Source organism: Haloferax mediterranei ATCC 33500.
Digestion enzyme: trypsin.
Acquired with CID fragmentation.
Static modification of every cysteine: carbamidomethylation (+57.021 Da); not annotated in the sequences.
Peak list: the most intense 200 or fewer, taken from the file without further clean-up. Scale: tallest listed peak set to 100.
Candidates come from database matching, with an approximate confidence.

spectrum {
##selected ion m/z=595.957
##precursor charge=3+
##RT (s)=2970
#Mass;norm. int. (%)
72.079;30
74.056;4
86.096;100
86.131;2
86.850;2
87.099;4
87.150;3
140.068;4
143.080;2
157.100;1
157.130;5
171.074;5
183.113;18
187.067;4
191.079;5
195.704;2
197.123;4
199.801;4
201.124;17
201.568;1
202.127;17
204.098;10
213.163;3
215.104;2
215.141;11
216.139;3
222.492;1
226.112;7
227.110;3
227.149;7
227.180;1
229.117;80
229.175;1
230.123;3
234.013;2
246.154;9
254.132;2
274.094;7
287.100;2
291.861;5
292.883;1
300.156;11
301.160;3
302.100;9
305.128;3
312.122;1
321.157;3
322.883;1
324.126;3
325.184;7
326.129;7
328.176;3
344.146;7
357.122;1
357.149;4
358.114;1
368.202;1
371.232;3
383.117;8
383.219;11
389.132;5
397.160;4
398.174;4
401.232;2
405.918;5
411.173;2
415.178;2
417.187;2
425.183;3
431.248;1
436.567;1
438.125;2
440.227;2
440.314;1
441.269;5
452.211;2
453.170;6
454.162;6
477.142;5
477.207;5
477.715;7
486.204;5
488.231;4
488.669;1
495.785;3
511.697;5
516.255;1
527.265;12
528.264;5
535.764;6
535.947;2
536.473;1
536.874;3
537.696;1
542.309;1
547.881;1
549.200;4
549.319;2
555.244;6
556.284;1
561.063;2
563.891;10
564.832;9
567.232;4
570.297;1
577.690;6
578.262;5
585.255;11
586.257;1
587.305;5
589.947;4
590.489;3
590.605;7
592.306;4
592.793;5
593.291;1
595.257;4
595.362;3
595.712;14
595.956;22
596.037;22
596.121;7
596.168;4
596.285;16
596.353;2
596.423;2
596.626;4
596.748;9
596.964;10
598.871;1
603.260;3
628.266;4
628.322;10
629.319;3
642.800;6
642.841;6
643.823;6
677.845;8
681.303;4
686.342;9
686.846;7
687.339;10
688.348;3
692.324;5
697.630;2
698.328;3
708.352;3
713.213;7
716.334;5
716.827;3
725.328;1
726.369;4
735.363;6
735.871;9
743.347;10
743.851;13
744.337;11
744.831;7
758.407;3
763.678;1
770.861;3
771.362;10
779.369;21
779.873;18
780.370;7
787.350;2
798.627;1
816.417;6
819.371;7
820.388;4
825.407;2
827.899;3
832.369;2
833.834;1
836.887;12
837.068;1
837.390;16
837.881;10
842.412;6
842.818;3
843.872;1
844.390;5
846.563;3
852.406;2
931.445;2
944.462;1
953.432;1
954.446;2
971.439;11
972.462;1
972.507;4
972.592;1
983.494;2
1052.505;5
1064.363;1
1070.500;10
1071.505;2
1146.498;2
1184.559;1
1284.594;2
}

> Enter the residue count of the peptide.
17 residues.

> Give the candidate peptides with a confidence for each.
#1 LDADSTLVEVDTSGHAR: 99%

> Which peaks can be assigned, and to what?
86.096 is Imm-L/I | 229.117 is b2 | 72.079 is Imm-V | 595.956 is precursor^3+ | 779.369 is y15^2+ | 779.873 is y15^2+ isotope | 201.124 is a2 | 837.390 is y16^2+ isotope | 743.851 is y14^2+ | 836.887 is y16^2+ | 527.265 is y5 | 300.156 is b3 | 383.219 is y3 | 971.439 is y9 | 585.255 is b6-18 | 628.322 is y6 | 1070.500 is y10 | 743.347 is y7 | 246.154 is y2 | 302.100 is internal-DAD | 686.342 is y13^2+ | 677.845 is y13-17^2+ | 780.370 is y15^2+ 2nd isotope | 686.846 is y13^2+ isotope | 344.146 is internal-EVD | 477.715 is y9-17^2+ | 535.764 is y10^2+ | 642.841 is y12^2+ | 842.412 is y8 | 441.269 is internal-LVEV | 528.264 is y5 isotope | 716.334 is b7 | 1052.505 is y10-18 | 589.947 is precursor-18^3+ | 592.306 is y11^2+ | 87.099 is Imm-L/I isotope | 688.348 is a7 | 230.123 is b2 isotope | 770.861 is b15^2+ | 603.260 is b6 | 827.899 is y16-18^2+ | 301.160 is b3 isotope | 698.328 is b7-18 | 1071.505 is y10 isotope | 440.227 is y4 | 415.178 is b4 | 725.328 is y7-18 | 953.432 is y9-18 | 586.257 is b6-18 isotope | 944.462 is b9